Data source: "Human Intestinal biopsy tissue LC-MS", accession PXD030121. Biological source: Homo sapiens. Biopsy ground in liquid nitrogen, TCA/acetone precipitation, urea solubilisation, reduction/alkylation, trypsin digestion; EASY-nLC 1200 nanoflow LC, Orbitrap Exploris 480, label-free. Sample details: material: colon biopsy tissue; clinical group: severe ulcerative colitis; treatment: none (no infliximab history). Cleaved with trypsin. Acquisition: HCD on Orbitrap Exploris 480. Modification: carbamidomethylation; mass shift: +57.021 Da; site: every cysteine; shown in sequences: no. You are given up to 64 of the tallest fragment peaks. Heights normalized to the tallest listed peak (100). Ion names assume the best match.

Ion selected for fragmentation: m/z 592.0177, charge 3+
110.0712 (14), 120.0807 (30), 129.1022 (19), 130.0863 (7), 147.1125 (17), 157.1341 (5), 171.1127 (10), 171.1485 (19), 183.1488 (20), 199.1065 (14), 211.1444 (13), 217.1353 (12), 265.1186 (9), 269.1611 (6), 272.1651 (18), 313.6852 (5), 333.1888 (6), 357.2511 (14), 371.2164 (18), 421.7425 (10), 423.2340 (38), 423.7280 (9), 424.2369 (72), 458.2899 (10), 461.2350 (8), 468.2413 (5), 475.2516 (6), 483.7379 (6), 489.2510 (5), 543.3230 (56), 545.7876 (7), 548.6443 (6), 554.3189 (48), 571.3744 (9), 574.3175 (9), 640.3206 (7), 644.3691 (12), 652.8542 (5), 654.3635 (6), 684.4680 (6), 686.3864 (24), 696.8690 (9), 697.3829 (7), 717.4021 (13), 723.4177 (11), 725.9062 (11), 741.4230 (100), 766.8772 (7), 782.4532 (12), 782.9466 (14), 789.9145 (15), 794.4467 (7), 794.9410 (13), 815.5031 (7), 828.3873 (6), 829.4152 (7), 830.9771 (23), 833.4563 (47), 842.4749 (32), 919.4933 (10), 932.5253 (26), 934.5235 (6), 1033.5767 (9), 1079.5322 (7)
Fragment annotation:
147.1125  y1+ +K
357.2511  y3+ +PI
458.2899  y4+ +T
571.3744  y5+ +L
684.4680  y6+ +I
815.5031  y7+ +M
725.9062  y12++
782.4532  y13++ +L
830.9771  y14++ +P
554.3189  y14+++
211.1444  b2+ +IP
545.7876  b9++
129.1022  y1-H2O+
130.0863  y1-NH3+
717.4021  y12-NH3++
183.1488  a2+
110.0712  Imm-H
Match: IPLQELHQMILTPIK
ID confidence: probable, 90%
Theoretical neutral mass: 1773.0223 Da
Precursor error: +5.1 ppm
Explained intensity: 25%
Bonds covered: 9 of 14
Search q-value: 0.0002
Source protein: Protein Smaug homolog 1 (SAMD4A, Q9UPU9)
Residues: 402-416
Neutral mass: 1773.031 Da